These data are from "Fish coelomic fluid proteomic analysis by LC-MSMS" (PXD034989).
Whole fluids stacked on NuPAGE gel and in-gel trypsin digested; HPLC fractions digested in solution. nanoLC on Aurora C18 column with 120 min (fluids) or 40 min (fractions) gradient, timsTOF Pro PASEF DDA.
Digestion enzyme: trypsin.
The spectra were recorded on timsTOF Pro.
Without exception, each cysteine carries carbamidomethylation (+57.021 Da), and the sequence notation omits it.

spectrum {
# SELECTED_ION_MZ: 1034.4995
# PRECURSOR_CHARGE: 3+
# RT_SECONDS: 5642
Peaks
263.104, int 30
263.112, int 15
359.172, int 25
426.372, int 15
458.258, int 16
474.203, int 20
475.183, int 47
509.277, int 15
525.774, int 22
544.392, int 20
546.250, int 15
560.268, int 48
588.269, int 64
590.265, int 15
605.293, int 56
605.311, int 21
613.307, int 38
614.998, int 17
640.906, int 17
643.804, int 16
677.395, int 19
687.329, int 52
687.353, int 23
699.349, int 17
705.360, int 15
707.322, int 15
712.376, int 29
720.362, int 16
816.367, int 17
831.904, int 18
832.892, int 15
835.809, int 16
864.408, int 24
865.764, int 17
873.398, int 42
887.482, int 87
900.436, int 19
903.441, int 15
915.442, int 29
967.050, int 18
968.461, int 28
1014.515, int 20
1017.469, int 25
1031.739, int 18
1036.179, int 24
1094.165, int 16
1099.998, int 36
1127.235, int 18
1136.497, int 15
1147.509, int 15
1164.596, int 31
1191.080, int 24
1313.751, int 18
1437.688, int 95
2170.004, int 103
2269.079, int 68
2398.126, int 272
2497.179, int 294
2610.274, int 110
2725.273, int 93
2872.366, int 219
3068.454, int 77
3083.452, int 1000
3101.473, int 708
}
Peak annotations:
359.172 b3-H2O
474.203 b4-H2O
475.183 b4-NH3
525.774 y9++
588.269 b5-NH3
605.293 b5
643.804 b11-NH3++
687.329 b6-NH3
720.362 y13++
816.367 b7-NH3
831.904 b14++
887.482 y8
915.442 b8-NH3
968.461 y17++
1017.469 b18-H2O++
1164.596 y10
2170.004 y19
2269.079 y20
2398.126 y21
2497.179 y22
2610.274 y23
2725.273 y24
2872.366 y25
3101.473 precursor
Candidate peptides: {"QTFDIVEVFSHPDFSTSNYDNDIALVK": "90%"}
Elemental formula: C140H205N33O47; Theoretical neutral mass: 3100.4666 Da; Precursor mass error: +3.3 ppm; Share of listed intensity explained: 55%; Backbone bonds with an ion: 12 of 26; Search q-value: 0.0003; From protein: trypsin (cfd, A0A674D9U5); Location: 93-119; Measured neutral mass: 3100.477 Da